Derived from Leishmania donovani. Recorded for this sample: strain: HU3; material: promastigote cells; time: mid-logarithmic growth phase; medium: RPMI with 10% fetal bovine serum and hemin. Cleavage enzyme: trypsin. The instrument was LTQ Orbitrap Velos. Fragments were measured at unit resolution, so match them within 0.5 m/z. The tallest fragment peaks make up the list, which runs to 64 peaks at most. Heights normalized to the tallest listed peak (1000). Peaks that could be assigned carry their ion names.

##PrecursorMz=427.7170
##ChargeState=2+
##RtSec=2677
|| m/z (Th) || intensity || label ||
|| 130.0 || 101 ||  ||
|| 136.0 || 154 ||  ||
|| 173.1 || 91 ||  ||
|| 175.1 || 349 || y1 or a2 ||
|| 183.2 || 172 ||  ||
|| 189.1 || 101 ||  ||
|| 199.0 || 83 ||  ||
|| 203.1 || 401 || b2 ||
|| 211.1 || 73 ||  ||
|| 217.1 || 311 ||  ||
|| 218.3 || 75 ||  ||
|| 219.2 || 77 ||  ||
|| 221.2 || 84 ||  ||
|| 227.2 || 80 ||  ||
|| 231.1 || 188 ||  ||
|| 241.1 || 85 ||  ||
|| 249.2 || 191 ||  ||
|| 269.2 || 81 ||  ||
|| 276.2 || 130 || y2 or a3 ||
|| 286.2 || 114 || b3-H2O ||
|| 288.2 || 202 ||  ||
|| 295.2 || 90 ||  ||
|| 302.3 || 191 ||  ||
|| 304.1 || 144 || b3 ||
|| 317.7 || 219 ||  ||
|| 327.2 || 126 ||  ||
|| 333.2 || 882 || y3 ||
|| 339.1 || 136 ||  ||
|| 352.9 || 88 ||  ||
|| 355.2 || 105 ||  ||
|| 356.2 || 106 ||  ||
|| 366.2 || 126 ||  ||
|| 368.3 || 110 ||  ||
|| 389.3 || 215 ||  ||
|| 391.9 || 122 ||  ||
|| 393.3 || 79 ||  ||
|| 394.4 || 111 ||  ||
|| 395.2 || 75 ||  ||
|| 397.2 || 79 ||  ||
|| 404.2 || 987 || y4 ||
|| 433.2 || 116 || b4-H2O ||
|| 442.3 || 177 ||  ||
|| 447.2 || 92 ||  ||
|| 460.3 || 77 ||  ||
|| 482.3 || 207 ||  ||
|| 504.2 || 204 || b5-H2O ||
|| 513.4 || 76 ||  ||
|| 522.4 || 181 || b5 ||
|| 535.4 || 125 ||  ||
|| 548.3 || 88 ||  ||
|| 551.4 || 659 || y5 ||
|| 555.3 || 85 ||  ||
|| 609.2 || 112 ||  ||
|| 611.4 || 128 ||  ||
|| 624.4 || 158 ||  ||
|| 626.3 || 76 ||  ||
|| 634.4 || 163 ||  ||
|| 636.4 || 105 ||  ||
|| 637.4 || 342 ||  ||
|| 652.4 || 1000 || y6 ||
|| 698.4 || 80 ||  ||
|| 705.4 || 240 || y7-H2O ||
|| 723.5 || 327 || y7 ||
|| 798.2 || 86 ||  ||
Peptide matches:
1. MATFAGTR (confident, 99%)
Modifications: none | Chemical formula: C36H59N11O11S | Precursor mass error: +9.1 ppm | Share of listed intensity explained: 48% | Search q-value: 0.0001 | Measured neutral mass: 853.419 Da | Residues the ladder does not order: G6-R8